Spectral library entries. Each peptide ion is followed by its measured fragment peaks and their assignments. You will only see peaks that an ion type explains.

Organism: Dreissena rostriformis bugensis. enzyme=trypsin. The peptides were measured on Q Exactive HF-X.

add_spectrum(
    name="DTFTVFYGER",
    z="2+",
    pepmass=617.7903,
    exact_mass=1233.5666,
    msms=[(102.06, 320, "immonium E"), (120.08, 513, "immonium F"), (136.08, 999, "immonium Y"), (175.12, 151, "y(1)"), (189.09, 133, "a(2)"), (217.08, 150, "b(2)"), (346.14, 81, "b(3)-H2O"), (447.18, 123, "b(4)-H2O"), (524.25, 177, "y(4)"), (671.31, 485, "y(5)"), (770.38, 244, "y(6)"), (871.43, 303, "y(7)"), (1018.50, 127, "y(8)")]
)
Match confidence: 99%

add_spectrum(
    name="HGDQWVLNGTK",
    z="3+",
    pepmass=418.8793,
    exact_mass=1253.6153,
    msms=[(101.07, 149, "immonium Q"), (110.07, 803, "immonium H"), (129.10, 999, "y(1)-H2O"), (130.09, 363, "y(1)-NH3"), (147.11, 722, "y(1)"), (159.09, 506, "immonium W"), (195.09, 130, "b(2)"), (248.16, 251, "y(2)"), (305.18, 189, "y(3)"), (438.17, 312, "b(4)"), (532.31, 357, "y(5)")]
)
Match confidence: 99%

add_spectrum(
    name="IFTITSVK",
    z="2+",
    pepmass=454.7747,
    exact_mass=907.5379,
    msms=[(120.08, 999, "immonium F"), (129.10, 329, "y(1)-H2O"), (130.09, 111, "y(1)-NH3"), (147.11, 243, "y(1)"), (233.16, 388, "a(2)"), (261.16, 97, "b(2)"), (333.21, 95, "y(3)"), (434.26, 210, "y(4)"), (547.34, 82, "y(5)"), (648.39, 411, "y(6)"), (795.46, 180, "y(7)")]
)
Match confidence: 99%

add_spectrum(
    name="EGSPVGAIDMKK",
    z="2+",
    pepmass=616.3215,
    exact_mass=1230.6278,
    msms=[(129.10, 463, "y(1)-H2O"), (130.09, 113, "y(1)-NH3"), (147.11, 238, "y(1)"), (169.06, 102, "b(2)-H2O"), (169.13, 462, "internal-PV-CO"), (187.07, 154, "b(2)"), (197.13, 237, "internal-PV"), (229.12, 189, "internal-ID"), (256.09, 134, "b(3)-H2O"), (275.21, 143, "y(2)"), (353.15, 145, "b(4)-H2O"), (406.25, 197, "y(3)"), (452.21, 108, "b(5)-H2O"), (479.77, 374, "y(9)++"), (521.27, 153, "y(4)"), (553.30, 116, "internal-PVGAID"), (634.36, 139, "y(5)"), (762.42, 999, "y(7)"), (861.49, 235, "y(8)"), (958.54, 299, "y(9)")]
)
Match confidence: 99%

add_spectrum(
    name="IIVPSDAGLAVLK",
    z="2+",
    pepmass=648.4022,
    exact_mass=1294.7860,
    msms=[(129.10, 210, "y(1)-H2O"), (130.09, 72, "y(1)-NH3"), (147.11, 124, "y(1)"), (169.13, 82, "internal-VP-CO"), (185.09, 87, "internal-PS"), (185.16, 103, "internal-IV-CO"), (197.13, 93, "internal-VP"), (199.18, 855, "a(2)"), (213.16, 120, "internal-IV"), (227.18, 999, "b(2)"), (260.20, 73, "y(2)"), (300.12, 82, "internal-PSD"), (485.78, 387, "y(10)++"), (541.26, 81, "internal-PSDAGL"), (600.41, 73, "y(6)"), (671.44, 75, "y(7)"), (786.47, 83, "y(8)"), (873.50, 244, "y(9)"), (970.56, 606, "y(10)"), (1069.63, 77, "y(11)")]
)
Match confidence: 95%